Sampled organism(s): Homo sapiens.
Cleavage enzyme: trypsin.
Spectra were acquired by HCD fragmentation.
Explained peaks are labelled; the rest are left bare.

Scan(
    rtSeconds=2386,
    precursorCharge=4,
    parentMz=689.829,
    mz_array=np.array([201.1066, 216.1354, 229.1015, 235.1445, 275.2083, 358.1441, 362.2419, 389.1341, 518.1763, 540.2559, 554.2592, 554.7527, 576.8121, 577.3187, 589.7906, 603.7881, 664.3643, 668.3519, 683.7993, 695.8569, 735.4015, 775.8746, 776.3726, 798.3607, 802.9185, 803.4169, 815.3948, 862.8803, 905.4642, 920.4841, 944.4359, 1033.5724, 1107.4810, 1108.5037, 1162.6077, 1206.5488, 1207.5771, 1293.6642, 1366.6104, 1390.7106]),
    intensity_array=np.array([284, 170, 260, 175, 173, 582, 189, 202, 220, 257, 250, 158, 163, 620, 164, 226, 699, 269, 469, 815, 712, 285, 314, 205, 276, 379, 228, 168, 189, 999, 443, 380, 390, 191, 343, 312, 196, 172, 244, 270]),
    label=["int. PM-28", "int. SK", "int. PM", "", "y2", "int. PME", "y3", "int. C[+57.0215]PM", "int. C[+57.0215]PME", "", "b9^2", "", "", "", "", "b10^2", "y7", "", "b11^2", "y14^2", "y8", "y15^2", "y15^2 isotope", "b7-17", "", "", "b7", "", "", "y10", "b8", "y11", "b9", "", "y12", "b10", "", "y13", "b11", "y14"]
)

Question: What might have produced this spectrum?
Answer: KKQEDGEEYVC[+57.0215]PMELGQASGSASKK
How sure: 99%

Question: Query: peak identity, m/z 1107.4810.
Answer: m/z 1107.4810 represents b9, namely the first 9 residues (KKQEDGEEY), charge 1+.